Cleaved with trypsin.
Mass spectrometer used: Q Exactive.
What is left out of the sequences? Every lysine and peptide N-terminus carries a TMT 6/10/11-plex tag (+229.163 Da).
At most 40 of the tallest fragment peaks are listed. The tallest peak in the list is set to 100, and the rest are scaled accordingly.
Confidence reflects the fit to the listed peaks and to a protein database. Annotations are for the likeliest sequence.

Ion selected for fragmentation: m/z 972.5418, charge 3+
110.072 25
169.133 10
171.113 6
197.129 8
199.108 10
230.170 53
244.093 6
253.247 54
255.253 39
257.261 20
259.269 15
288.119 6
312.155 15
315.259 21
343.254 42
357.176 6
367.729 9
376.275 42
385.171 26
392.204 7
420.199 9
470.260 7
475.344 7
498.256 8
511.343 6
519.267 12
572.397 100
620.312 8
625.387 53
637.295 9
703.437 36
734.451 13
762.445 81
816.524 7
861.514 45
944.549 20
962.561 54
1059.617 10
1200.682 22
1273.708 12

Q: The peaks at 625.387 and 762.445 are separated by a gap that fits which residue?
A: The gap comes to 137.058. The residue that fits is histidine (H), residue mass 137.059.

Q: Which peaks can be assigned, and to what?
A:
ion	m/z
y1+	376.275
y2+	475.344
y3+	572.397
y4+	703.437
y5+	816.524
y9+	1200.682
b1+	343.254
b3+	511.343
b4+	625.387
b5+	762.445
b6+	861.514
b7+	962.561
b8+	1059.617
b10+	1273.708
b7-H2O+	944.549
a1+	315.259
a5+	734.451
int. PV-CO	169.133
int. TP-CO	171.113
int. PV	197.129
int. TP	199.108
int. DQ	244.093
int. TGE	288.119
int. PVD	312.155
int. PTGE	385.171
int. PANH	420.199
int. PTGEI	498.256
int. PANHV	519.267
int. PANHVT	620.312
imm(H)	110.072
intact tag	230.170

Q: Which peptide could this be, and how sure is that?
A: IPANHVTPVDQNTVPTGEIMPVK
Probability: 0.99
Close rivals: none found

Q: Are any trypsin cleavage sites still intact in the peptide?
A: Zero missed sites.

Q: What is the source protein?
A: Aldose 1-epimerase (KIW84_010805, A0A9D4YN18, Pisum sativum), residues 188 to 210.

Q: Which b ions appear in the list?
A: b1, b3, b4, b5, b6, b7, b8 and b10.

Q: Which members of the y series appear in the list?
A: y1, y2, y3, y4, y5 and y9.